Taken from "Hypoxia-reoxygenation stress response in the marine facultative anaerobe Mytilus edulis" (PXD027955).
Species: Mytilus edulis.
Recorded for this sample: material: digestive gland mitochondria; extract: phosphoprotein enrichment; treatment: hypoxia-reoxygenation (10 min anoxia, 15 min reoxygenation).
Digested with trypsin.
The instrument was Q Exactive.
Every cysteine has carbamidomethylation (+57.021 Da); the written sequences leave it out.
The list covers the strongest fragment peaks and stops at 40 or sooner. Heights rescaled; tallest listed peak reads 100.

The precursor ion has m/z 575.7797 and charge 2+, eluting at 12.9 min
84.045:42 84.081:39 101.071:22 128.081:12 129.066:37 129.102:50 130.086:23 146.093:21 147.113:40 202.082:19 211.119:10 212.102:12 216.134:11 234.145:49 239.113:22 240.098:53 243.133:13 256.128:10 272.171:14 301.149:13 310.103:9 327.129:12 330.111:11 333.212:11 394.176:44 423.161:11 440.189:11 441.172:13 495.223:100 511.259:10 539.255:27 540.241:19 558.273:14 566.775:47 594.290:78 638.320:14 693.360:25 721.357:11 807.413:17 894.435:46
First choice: QQSNVVTCSK [0.99]
Formula: C45H79N15O18S
Error: +0.0 ppm
Cleavages seen: 7 of 9
Taxon: Mytilus edulis
Order not shown by the fragments: S3-N4
Peak annotations:
- y1, 147.113
- y2, 234.145
- y3, 394.176
- y4, 495.223
- y5, 594.290
- y6, 693.360
- y8, 894.435
- y1-H2O, 129.102
- y1-NH3, 130.086
- y2-H2O, 216.134
- b2-H2O, 239.113
- b2-NH3, 240.098
- b3-NH3, 327.129
- b4-H2O, 440.189
- b4-NH3, 441.172
- b5-H2O, 539.255
- b5-NH3, 540.241
- b6-H2O, 638.320
- a1, 101.071
- prec-H2O(2+), 566.775
- int SN, 202.082
- int SNV, 301.149
- imm. Q-NH3, 84.045
- imm. K-NH3, 84.081